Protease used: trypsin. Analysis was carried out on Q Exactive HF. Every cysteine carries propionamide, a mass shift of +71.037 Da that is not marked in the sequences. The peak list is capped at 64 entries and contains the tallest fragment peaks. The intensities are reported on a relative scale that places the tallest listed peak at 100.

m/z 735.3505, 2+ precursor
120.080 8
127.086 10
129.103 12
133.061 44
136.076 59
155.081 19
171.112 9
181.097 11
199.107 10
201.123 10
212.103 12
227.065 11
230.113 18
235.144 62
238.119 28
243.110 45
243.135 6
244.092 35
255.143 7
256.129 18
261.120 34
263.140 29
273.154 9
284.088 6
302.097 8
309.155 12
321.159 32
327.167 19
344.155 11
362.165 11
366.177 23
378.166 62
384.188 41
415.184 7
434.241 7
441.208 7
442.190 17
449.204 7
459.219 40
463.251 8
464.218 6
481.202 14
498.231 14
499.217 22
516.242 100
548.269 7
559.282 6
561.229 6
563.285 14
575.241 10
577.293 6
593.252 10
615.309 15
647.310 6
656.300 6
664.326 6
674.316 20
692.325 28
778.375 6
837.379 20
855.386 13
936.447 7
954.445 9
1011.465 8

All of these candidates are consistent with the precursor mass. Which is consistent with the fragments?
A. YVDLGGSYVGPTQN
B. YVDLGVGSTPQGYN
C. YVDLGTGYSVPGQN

Result: A, YVDLGGSYVGPTQN. Matched b and y ions by option: 14 for A, 5 for B and 5 for C.

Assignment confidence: confident, 99%
Marked peaks:
| m/z | ion |
|---|---|
| 127.086 | GP-CO internal |
| 133.061 | y1 |
| 136.076 | imm Y |
| 155.081 | GP internal |
| 171.112 | LG internal |
| 181.097 | PT-H2O internal |
| 199.107 | PT internal |
| 212.103 | TQ-H2O internal |
| 230.113 | TQ internal |
| 235.144 | a2 |
| 238.119 | GPT-H2O internal |
| 243.110 | y2-H2O |
| 244.092 | y2-NH3 |
| 256.129 | GPT internal |
| 261.120 | y2 |
| 263.140 | b2 |
| 309.155 | PTQ-H2O internal |
| 327.167 | PTQ internal |
| 344.155 | y3-H2O |
| 362.165 | y3 |
| 378.166 | b3 |
| 384.188 | GPTQ internal |
| 441.208 | y4-H2O |
| 442.190 | y4-NH3 |
| 459.219 | y4 |
| 498.231 | y5-H2O |
| 499.217 | y5-NH3 |
| 516.242 | y5 |
| 548.269 | b5 |
| 615.309 | y6 |
| 664.326 | a7 |
| 674.316 | b7-H2O |
| 692.325 | b7 |
| 778.375 | y7 |
| 837.379 | b8-H2O |
| 855.386 | b8 |
| 936.447 | b9-H2O |
| 954.445 | b9 |
| 1011.465 | b10 |